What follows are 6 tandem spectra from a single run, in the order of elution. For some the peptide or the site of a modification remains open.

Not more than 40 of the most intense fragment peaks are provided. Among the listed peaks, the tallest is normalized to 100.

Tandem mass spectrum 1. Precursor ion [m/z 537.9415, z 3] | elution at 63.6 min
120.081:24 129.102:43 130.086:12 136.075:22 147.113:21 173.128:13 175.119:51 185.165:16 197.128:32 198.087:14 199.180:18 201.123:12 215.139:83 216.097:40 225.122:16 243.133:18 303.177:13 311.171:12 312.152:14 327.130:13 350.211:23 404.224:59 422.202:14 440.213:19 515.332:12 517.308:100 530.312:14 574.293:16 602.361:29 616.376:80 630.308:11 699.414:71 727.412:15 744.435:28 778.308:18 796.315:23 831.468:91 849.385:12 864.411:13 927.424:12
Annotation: 175.12 [y1 +R]; 515.33 [y4 +ILN]; 602.36 [y5 +S]; 699.41 [y6 +P]; 350.21 [y6++]; 216.10 [b2 +[Carbamidomethyl]-GT]; 198.09 [b2-H2O]; 327.13 [b3-H2O]; 796.32 [b8-H2O]
ID: [Carbamidomethyl]-GTEHSGSTVPSILNR
Match confidence: 35%
Could also be: none

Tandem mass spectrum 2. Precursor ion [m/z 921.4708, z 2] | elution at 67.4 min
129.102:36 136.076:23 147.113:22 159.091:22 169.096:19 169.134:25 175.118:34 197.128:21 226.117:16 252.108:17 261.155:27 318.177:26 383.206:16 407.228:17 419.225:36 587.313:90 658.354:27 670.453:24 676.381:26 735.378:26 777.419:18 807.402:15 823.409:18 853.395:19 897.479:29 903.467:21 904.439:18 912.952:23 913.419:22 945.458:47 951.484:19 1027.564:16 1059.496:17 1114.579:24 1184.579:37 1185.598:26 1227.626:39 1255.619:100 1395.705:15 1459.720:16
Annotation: 147.11 [y1 +K]; 261.16 [y2 +N]; 318.18 [y3 +G]; 419.23 [y4 +T]; 587.31 [y6 +PA]; 658.35 [y7 +A]; 897.48 [y10 +PAA]; 1459.72 [y15]; 823.41 [y16++ +W]; 197.13 [b2 +PV]; 383.21 [b3 +W]; 945.46 [b8]; 1184.58 [b11 +PAA]; 1255.62 [b12 +A]; 129.10 [y1-H2O]; 169.13 [a2]; 1227.63 [a12]; 912.95 [parent-NH3++]; 169.10 [internal-PA]; 136.08 [Imm-Y]; 159.09 [Imm-W]
ID: PVWYAGRDPAAAPATGNK
Match confidence: 99%
Could also be: none

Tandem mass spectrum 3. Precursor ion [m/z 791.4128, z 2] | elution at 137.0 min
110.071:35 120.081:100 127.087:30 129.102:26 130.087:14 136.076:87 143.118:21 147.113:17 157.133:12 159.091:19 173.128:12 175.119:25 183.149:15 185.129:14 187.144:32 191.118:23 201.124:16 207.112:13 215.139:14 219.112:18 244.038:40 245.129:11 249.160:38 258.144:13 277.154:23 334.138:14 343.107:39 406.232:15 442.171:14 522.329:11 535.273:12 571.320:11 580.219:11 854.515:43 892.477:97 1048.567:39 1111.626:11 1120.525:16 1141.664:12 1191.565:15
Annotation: 147.11 [y1 +K]; 406.23 [y4 +TSA]; 535.27 [y5 +E]; 892.48 [y8 +PFL]; 1048.57 [y10 +GV]; 219.11 [b2 +FA]; 334.14 [b3 +D]; 129.10 [y1-H2O]; 130.09 [y1-NH3]; 201.12 [y2-NH3]; 191.12 [a2]; 258.14 [internal-SLG]; 120.08 [Imm-F]
ID: FADSLGVPFLETSAK
Match confidence: 99%
Could also be: none

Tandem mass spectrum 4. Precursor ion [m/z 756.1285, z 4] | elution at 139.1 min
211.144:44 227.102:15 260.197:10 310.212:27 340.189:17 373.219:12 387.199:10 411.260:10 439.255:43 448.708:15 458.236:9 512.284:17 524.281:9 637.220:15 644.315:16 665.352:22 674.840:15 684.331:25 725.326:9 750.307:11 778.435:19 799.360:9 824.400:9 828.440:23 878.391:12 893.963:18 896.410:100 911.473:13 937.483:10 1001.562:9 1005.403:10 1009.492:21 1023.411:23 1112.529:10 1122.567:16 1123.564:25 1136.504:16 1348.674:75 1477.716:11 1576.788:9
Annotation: 260.20 [y2 +LK]; 512.28 [y4 +HD]; 684.33 [y6 +GD]; 799.36 [y7 +D]; 896.41 [y8 +P]; 448.71 [y8++]; 1009.49 [y9 +L]; 1348.67 [y12 +PEI]; 674.84 [y12++]; 1477.72 [y13 +E]; 1576.79 [y14 +V]; 893.96 [y16++ +PI]; 1023.41 [b9]; 1136.50 [b10 +I]; 1005.40 [b9-H2O]; 211.14 [internal-PI]; 227.10 [internal-EP]; 310.21 [internal-IVP]; 340.19 [internal-PEI]; 439.26 [internal-PIVE]; 637.22 [internal-PDGDHD]; 665.35 [internal-PIVEPE]
ID: YASIC[Carbamidomethyl]QQN[Deamidated]GIVPIVEPEILPDGDHDLK
Match confidence: 70%
Could also be: YASIC[Carbamidomethyl]Q[Deamidated]QNGIVPIVEPEILPDGDHDLK (10%); YASIC[Carbamidomethyl]QQ[Deamidated]NGIVPIVEPEILPDGDHDLK (10%)
Too few site-determining ions to place the modification firmly.

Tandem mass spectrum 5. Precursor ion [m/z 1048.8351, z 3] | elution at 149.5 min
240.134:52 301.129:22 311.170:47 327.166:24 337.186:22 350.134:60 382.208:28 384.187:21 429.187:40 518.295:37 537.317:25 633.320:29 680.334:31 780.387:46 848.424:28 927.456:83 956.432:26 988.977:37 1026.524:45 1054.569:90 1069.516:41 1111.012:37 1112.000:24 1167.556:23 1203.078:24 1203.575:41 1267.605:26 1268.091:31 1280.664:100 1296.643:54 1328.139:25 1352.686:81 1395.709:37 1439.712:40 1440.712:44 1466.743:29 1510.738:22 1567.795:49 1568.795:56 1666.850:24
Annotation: 537.32 [y5]; 382.21 [y7++ +PE]; 1054.57 [y10 +PPP]; 1280.66 [y12 +PE]; 988.98 [y18++]; 1111.01 [y20++ +DE]; 1167.56 [y21++ +L]; 1203.08 [y22++ +A]; 1267.61 [y23++ +E]; 350.13 [b3 +SFD]; 1203.58 [y22++ isotope]
ID: SFDFLEALDEPTMETHPEPPPPEPAPPR with an M+1 precursor
Match confidence: 90%
Could also be: none

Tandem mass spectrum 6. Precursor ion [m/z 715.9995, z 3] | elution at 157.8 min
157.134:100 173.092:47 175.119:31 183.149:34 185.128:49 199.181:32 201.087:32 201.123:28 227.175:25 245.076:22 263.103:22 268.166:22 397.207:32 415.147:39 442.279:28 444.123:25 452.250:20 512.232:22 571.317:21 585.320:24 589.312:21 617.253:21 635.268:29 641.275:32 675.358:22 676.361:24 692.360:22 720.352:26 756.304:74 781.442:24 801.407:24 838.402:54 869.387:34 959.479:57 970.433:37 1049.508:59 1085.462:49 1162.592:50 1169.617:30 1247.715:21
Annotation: 397.21 [y3 +SYK]; 512.23 [y4 +D]; 641.28 [y5 +E]; 756.30 [y6 +N[Deamidated]]; 869.39 [y7 +L]; 970.43 [y8 +T]; 1085.46 [y9 +D]; 173.09 [b2 +TA]; 635.27 [b6]; 617.25 [b6-H2O]
ID: TAFDEAIAELDTLN[Deamidated]EDSYK
Match confidence: 99%
Could also be: none

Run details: Sample: Mus musculus. Conditions of this sample: genotype: wild type. Enzyme used for proteolysis: trypsin. MS/MS on Q Exactive Plus, fragmentation by HCD.